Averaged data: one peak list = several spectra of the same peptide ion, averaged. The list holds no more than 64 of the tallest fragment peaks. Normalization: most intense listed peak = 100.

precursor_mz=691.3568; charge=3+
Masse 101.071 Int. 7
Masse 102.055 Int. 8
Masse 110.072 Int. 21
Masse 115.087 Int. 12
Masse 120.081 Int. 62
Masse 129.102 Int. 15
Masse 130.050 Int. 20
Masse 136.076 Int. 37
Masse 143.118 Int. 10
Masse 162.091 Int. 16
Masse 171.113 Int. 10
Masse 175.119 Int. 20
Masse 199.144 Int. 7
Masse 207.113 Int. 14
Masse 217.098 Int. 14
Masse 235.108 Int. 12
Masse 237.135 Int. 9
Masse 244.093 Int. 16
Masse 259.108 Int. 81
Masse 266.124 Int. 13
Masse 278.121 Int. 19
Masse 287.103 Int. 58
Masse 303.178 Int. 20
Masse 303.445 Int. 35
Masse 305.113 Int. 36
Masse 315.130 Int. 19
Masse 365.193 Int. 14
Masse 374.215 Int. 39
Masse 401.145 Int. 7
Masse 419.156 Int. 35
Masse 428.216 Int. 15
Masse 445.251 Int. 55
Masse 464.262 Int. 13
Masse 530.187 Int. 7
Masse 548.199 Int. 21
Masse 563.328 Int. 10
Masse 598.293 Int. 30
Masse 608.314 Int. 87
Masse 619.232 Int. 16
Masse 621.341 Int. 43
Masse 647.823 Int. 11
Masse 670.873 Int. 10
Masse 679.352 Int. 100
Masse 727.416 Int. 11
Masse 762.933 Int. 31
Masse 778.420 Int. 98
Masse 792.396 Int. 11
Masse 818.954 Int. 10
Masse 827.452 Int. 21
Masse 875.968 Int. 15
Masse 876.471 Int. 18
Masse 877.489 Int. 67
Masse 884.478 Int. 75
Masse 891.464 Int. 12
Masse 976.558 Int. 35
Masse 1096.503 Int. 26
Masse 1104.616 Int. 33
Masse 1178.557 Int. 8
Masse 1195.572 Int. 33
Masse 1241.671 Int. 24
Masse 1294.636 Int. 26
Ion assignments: 175.119: y1 +R | 303.178: y3 +GA | 374.215: y4 +A | 445.251: y5 +A | 608.314: y6 +Y | 679.352: y7 +A | 778.420: y8 +V | 877.489: y9 +V | 976.558: y10 +V | 1104.616: y11 +Q | 1241.671: y12 +H | 621.341: y12++ | 670.873: y13++ +V | 727.416: y14++ +L | 762.933: y15++ +A | 827.452: y16++ +E | 884.478: y17++ +N | 305.113: b2 +(ac)-DF | 419.156: b3 +N | 548.199: b4 +E | 619.232: b5 +A | 1096.503: b9 | 1195.572: b10 +V | 598.293: b10++ | 1294.636: b11 +V | 647.823: b11++ | 875.968: y17-NH3++ | 287.103: b2-H2O | 401.145: b3-H2O | 530.187: b4-H2O | 130.050: a1 | 143.118: internal VA-CO | 171.113: internal VA | 199.144: internal VV | 207.113: internal AY-CO | 235.108: internal AY | 237.135: internal VH | 244.093: internal NE | 266.124: internal HQ | 315.130: internal NEA | 365.193: internal VHQ | 428.216: internal NEAL | 464.262: internal VHQV | 101.071: Q immonium | 102.055: E immonium | 110.072: H immonium | 120.081: F immonium | 136.076: Y immonium | 876.471: y17-NH3++ isotope
Rank 1: (ac)-DFNEALVHQVVVAYAAGAR, 0.99
Mods: acetylation on the N-terminus
Matched intensity: 85%
Bonds covered: 16 of 18
Protein match: Large ribosomal subunit protein uL4 (rplD, P60723)
Location: 22-40
Organism: Escherichia coli
Order not fixed by the main ion series: D1-F2, G17-A18

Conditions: Sample organism: Escherichia coli. Fragment ions were generated by HCD.